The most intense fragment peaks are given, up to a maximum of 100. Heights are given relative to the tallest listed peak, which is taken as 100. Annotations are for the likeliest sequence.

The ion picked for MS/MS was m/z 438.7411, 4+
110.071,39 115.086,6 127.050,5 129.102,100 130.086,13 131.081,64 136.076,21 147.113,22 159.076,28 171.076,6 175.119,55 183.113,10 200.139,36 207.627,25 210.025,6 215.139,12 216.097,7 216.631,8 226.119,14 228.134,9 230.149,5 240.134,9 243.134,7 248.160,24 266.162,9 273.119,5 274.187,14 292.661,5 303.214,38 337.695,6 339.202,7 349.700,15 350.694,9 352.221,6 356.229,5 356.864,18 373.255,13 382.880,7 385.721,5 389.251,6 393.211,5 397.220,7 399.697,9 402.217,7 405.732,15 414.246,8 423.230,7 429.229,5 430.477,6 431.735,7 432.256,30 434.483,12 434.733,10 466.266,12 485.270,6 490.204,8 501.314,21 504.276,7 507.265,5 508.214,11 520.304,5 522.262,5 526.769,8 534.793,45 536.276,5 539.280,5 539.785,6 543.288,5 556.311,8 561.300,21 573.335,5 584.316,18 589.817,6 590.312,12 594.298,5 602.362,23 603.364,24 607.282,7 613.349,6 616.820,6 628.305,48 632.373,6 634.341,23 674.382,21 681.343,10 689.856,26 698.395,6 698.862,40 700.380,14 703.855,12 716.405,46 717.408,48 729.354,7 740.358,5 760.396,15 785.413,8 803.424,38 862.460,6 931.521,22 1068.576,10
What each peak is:
175.119 y1 +R
303.214 y2 +K
432.256 y3 +E
216.631 y3(2+)
561.300 y4 +E
674.382 y5 +L
337.695 y5(2+)
803.424 y6 +E
402.217 y6(2+)
931.521 y7 +K
466.266 y7(2+)
1068.576 y8 +H
534.793 y8(2+)
356.864 y8(3+)
634.341 y10(2+) +AQ
423.230 y10(3+)
698.862 y11(2+) +E
356.229 b3 +KNL
485.270 b4 +E
556.311 b5 +A
539.785 b9(2+)
414.246 y3-18
207.627 y3-18(2+)
543.288 y4-18
785.413 y6-18
393.211 y6-18(2+)
589.817 y9-18(2+)
590.312 y9-17(2+)
689.856 y11-18(2+)
226.119 b2-17
339.202 b3-17
539.280 b5-17
434.483 precursor-17(4+)
110.071 H immonium
434.733 precursor-17(4+) iso1
Possible sequences: {"KNLEAQHKELEEKR": 0.99}
Modified residues: none | Formula: C74H126N24O25 | Precursor error: +1.5 ppm | Share of listed intensity explained: 40% | Bond coverage: 11 of 13 | From protein: Septin-7 (SEPTIN7, Q16181) | Position in protein: 388-401 | Organism: Homo sapiens | Measured neutral mass: 1750.935 Da | Order taken from the database: K1-L3

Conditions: The specimen is from Homo sapiens. Recorded for this sample: clinical group: histologically normal; time: adult; material: frontal cortex; extract: basic reversed-phase peptide fractionation; method: basic reversed-phase fractionation, LTQ Orbitrap Elite; fraction: 04. Enzyme: trypsin. Fragmentation mode: HCD.